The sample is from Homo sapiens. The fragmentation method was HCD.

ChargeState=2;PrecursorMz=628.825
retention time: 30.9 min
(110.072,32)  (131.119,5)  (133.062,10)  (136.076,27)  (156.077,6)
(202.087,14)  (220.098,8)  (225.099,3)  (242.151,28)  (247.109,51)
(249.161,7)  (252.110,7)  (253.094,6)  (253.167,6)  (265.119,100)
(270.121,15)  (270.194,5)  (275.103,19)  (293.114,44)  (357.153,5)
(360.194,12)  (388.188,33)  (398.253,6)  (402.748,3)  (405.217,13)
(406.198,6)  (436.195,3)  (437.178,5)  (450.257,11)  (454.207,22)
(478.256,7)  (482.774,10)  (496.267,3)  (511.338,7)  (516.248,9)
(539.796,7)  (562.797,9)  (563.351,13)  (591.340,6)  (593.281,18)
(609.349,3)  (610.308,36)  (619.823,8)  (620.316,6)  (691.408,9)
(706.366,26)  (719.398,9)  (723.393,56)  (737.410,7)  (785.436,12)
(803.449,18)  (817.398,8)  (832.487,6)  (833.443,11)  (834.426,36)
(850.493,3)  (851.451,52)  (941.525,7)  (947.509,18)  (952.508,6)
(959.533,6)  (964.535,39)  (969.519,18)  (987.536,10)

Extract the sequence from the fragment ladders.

The precursor ion (m/z 628.825, charge 2+) has a neutral mass of 1255.635 Da.

y series | from C-terminus | start H2O + H+ (19.018):
y1 133.062: +114.044 = N
y2 270.121: +137.059 = H
y3 357.153: +87.032 = S
y4 454.207: +97.054 = P
y5 610.308: +156.101 = R
y6 723.393: +113.085 = L/I
y7 851.451: +128.058 = Q
y8 964.535: +113.084 = L/I
From the last y ion to the intact peptide (MH+): 292.11 = maybe E + Y; order not shown

b ions read from the N-terminal end; the starting point is a proton (1.007):
b2 293.114: +292.107 = maybe E + Y; order not shown
b3 406.198: +113.084 = L/I
b ion 803.449: +397.251 = a stretch that the mass alone does not identify
b ion 987.536: +184.087 = maybe P + S; order not shown
The whole peptide (MH+ - H2O) lies 251.10 above the last b ion, matching maybe H + N; order not shown

These singly charged ions give only part of the sequence: [gap 292.107]LQLRPSHN. Read L as L or I.

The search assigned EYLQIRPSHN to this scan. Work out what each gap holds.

Gap 292.107 -> EY (292.106)
The peptide's calculated mass is 1255.631 Da.

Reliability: 0.99
Interpreted peaks: 110.072: Imm-H; 133.062: y1; 136.076: Imm-Y; 225.099: internal SH; 242.151: internal LQ; 252.110: y2-H2O; 253.094: y2-NH3; 265.119: a2; 270.121: y2; 270.194: internal IR; 275.103: b2-H2O; 293.114: b2; 357.153: y3; 388.188: b3-H2O; 398.253: internal QIR; 405.217: internal YLQ; 406.198: b3; 436.195: y4-H2O; 437.178: y4-NH3; 454.207: y4; 478.256: internal RPSH; 482.774: y8++; 511.338: internal LQIR; 516.248: b4-H2O; 562.797: b9++; 593.281: y5-NH3; 610.308: y5; 619.823: precursor-H2O++; 620.316: precursor-NH3++; 706.366: y6-NH3; 723.393: y6; 785.436: b6-H2O; 803.449: b6; 833.443: y7-H2O; 834.426: y7-NH3; 851.451: y7; 947.509: y8-NH3; 959.533: a8; 964.535: y8; 969.519: b8-H2O; 987.536: b8